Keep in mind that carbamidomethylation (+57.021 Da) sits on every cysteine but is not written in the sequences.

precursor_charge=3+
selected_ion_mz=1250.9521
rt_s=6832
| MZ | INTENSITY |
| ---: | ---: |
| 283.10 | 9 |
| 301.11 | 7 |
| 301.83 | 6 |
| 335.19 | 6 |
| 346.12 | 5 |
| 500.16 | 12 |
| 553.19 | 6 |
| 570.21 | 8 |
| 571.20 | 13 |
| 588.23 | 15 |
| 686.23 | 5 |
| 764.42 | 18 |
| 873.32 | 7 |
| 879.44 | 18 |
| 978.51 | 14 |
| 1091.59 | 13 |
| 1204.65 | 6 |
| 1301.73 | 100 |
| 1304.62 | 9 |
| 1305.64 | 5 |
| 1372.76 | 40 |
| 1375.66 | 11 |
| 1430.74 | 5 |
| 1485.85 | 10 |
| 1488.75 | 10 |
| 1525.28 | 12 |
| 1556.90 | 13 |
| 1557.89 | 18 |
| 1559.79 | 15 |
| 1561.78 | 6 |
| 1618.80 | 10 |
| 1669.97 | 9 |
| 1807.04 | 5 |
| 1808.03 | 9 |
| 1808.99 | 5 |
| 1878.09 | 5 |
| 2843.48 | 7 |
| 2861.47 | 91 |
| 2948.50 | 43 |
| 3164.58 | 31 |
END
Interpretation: SEEGNADTSPEEWEAQLAHLALAPILVDTTNLTSK
ID confidence: 90%
PTMs: none
Molecular formula: C162H256N42O60
Backbone bonds with an ion: 15 of 34
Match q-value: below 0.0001
Protein: DHHA2 domain-containing protein (SMACR_01039, A0A8S8ZWZ5)
Location: 205-239
Species: Sordaria macrospora
Peak identities: 335.19 -> y3 | 764.42 -> y7 | 879.44 -> y8 | 978.51 -> y9 | 1091.59 -> y10 | 1301.73 -> y12 | 1372.76 -> y13 | 1485.85 -> y14 | 1556.90 -> y15 | 1669.97 -> y16 | 1807.04 -> y17 | 1878.09 -> y18 | 1430.74 -> y26^2 | 346.12 -> b3 | 588.23 -> b6 | 2843.48 -> y26-17 | 500.16 -> b5-17 | 570.21 -> b6-18 | 571.20 -> b6-17 | 686.23 -> b7-17 | 873.32 -> b9-18 | 283.10 -> int. EGN-18 | 301.11 -> int. EGN | 1557.89 -> y15 isotope | 1808.03 -> y17 isotope

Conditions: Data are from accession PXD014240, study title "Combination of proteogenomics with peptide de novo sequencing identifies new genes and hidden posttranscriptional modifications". The sample material stems from Sordaria macrospora. Experimental condition: strain: R19027 (wild type); genotype: wild type; genome: PRJNA391581; material: mycelium; time: 7 days; medium: BMM liquid medium; method: trypsin digestion, pH 8. Digestion of the proteins employed trypsin.